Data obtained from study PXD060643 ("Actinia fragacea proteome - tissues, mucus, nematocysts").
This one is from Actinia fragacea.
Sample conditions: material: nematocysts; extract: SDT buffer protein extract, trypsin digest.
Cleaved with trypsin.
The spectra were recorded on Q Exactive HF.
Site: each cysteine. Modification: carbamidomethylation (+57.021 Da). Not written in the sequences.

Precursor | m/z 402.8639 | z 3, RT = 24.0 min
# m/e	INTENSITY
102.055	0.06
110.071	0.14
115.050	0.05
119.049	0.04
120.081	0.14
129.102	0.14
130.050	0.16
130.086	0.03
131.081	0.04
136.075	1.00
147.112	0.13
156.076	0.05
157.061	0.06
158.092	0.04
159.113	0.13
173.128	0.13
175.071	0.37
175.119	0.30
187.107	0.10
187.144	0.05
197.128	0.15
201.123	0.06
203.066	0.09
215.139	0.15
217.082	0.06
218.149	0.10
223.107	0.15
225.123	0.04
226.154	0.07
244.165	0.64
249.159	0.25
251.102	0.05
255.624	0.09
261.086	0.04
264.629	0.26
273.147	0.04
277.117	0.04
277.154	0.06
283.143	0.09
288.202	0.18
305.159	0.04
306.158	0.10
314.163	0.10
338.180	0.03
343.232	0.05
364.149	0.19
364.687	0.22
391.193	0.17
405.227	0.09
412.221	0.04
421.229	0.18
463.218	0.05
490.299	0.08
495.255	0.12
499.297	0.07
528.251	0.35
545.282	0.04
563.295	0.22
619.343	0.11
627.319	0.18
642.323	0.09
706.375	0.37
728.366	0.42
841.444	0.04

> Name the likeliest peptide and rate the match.
DSYITVHTDR
Conf.: 0.99

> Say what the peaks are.
110.071 imm(H); 136.075 imm(Y); 158.092 y1-NH3; 173.128 int(TV-CO); 175.071 a2; 175.119 y1; 187.144 int(IT-CO); 197.128 int(IT-H2O); 201.123 int(TV); 203.066 b2; 215.139 int(IT); 217.082 int(TD); 223.107 int(SY-CO); 249.159 int(YI-CO); 251.102 int(SY); 255.624 y4-H2O++; 264.629 y4++; 277.154 int(YI); 305.159 y5-H2O++; 314.163 y5++; 338.180 int(TVH); 364.687 y6++; 391.193 y3; 412.221 y7-H2O++; 421.229 y7++; 528.251 y4; 627.319 y5; 728.366 y6; 841.444 y7
Probably co-isolated: VSEFVPK/2 at m/z 403.23, with 147.112 y1; 187.107 b2; 244.165 y2; 343.232 y3; 463.218 b4; 490.299 y4; 619.343 y5; 706.375 y6